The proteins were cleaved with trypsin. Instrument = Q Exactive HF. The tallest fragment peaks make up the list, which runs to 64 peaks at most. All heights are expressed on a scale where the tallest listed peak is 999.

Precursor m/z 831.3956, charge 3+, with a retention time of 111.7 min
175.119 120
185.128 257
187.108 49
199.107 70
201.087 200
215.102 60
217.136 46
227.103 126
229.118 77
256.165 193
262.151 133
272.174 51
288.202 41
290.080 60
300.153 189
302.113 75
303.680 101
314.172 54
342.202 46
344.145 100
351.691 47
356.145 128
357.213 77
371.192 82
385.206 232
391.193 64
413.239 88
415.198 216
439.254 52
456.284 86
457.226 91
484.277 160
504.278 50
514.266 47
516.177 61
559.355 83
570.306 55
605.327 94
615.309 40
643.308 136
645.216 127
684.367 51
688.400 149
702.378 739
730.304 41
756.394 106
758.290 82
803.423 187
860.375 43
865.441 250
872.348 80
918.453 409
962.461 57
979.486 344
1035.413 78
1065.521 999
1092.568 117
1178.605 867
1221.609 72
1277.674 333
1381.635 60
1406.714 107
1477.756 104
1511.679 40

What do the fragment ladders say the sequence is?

The precursor, m/z 831.3956 with charge state 3+, has neutral mass 2491.165 Da.

y fragments, read from the C-terminus, starting with one water and one proton (19.018):
y1 175.119: +156.101 = R
y2 262.151: +87.032 = S
y3 391.193: +129.042 = E
y4 504.278: +113.085 = L/I
y5 605.327: +101.049 = T
y6 702.378: +97.051 = P
y7 865.441: +163.063 = Y
y8 979.486: +114.045 = N
y9 1092.568: +113.082 = L/I
y10 1221.609: +129.041 = E
y11 1381.635: +160.026 = C(+57.02)
Last y ion to whole peptide (MH+): 1110.54 = residues not identified by this step

b ions, from the N-terminus, starting at a proton (1.007):
b ion 415.198: +414.191 = residues not identified by this step
b ion 514.266: +99.068 = V
b ion 643.308: +129.042 = E
b ion 756.394: +113.086 = L/I

From b 756.394, y 1381.635 and the neutral mass: 355.15 = residues not identified by this step

Together the steps give <414.191>VEL<355.15>C(cam)ELNYPTLESR, with each open stretch written as its mass. Read L as L or I.

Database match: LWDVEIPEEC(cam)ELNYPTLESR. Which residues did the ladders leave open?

LWD weighs 414.190, for the gap of 414.191.
PEE weighs 355.138, for the gap of 355.15.
Calculated mass 2491.158 Da; observed 2491.165 Da.

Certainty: confident, 99%
Annotation: y_1+ (175.119), y_2+ (262.151), a_2+ (272.174), int(VEI) (342.202), int(DVE) (344.145), y_6++ (351.691), int(PEE) (356.145), y_3+ (391.193), b_3+ (415.198), int(VEIP) (439.254), int(DVEI) (457.226), y_4+ (504.278), b_4+ (514.266), int(PEEC(cam)) (516.177), y_5+ (605.327), a_5+ (615.309), b_5+ (643.308), int(PEEC(cam)E) (645.216), y_6-H2O+ (684.367), y_6+ (702.378), b_6+ (756.394), y_14-NH3++ (860.375), y_7+ (865.441), y_8-NH3+ (962.461), y_8+ (979.486), y_9+ (1092.568), y_10+ (1221.609), y_11+ (1381.635)
Looks chimeric with: ALAEVLFDDESALIR, 2+, precursor 831.44. Ions: b_2+ (185.128), b_3+ (256.165), y_2+ (288.202), b_4+ (385.206), b_5+ (484.277), y_5+ (559.355), y_6+ (688.400), y_7+ (803.423), y_8+ (918.453), y_9+ (1065.521), y_10+ (1178.605), y_11+ (1277.674), y_12+ (1406.714), y_13+ (1477.756)